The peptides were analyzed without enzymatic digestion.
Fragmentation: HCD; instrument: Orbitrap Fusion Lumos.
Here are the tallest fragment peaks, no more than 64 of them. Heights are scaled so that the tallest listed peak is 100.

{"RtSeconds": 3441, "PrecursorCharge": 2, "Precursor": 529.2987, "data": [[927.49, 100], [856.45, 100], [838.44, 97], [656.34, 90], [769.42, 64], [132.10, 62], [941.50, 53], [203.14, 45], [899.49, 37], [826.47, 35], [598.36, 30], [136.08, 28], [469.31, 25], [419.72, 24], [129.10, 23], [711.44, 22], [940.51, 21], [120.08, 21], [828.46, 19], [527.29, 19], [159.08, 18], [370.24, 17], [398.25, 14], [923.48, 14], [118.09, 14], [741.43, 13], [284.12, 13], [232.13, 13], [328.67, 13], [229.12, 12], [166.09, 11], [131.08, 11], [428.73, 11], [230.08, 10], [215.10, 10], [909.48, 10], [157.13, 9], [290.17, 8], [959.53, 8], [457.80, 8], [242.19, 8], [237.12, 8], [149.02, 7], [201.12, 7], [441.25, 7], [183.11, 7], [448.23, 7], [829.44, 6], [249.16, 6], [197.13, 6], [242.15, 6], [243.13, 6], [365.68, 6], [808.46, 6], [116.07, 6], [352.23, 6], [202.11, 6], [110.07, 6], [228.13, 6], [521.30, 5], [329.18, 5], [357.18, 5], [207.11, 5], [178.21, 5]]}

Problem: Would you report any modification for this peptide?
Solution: No, none.

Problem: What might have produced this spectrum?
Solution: KLQVELDNV
Probability: 99%

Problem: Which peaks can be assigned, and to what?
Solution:
b7: 826.47
b5: 598.36
b4: 469.31
b6: 711.44
b8: 940.51
b3: 370.24
b8-NH3: 923.48
y1: 118.09
y2: 232.13
y2-NH3: 215.10
b2: 242.19
b7-H2O: 808.46
b3-H2O: 352.23

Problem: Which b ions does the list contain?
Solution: b2, b3, b4, b5, b6, b7 and b8.